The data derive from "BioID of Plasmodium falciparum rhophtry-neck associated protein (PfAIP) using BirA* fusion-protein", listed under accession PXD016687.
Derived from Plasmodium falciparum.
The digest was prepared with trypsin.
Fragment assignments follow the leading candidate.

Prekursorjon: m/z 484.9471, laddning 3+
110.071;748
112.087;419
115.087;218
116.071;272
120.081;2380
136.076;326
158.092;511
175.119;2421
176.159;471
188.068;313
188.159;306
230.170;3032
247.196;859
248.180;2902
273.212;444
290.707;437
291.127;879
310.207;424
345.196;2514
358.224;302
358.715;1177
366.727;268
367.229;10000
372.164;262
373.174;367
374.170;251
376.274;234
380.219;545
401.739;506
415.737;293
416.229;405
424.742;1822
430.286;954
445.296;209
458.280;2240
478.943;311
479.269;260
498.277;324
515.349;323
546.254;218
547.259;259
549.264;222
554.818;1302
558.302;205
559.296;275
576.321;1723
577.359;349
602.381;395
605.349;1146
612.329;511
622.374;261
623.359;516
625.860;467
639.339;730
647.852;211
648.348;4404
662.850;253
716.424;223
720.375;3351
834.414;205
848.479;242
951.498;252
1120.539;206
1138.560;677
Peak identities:
y1	175.119
y3 2+	310.207
y4 2+	367.229
y5	848.479
y5 2+	424.742
y6 2+	498.277
y7 2+	554.818
b1	345.196
b2	458.280
b3	605.349
b4	720.375
b5	834.414
y1-NH3	158.092
y2-NH3	515.349
y3-NH3	602.381
y4-NH3	716.424
y4-H2O 2+	358.224
y4-NH3 2+	358.715
y5-H2O 2+	415.737
y5-NH3 2+	416.229
a2	430.286
a3	577.359
precursor-H2O 3+	478.943
precursor-NH3 3+	479.269
internal SK[TMT6plex]	445.296
immonium R-NH3	112.087
immonium F	120.081
tag ion	230.170
Best hit: [TMT6plex]-DIFN[Deamidated]NSK[TMT6plex]R, probability 99%
Mods: a TMT 6/10/11-plex tag on the N-terminus, deamidation on N4 and a TMT 6/10/11-plex tag on K7
Chemical formula: C58[13C]8H107N15[15N]2O19
Precursor mass error: +3.9 ppm
Explained intensity: 63%
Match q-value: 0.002
Neutral mass: 1451.819 Da
Stretches of unproven order: S6-K7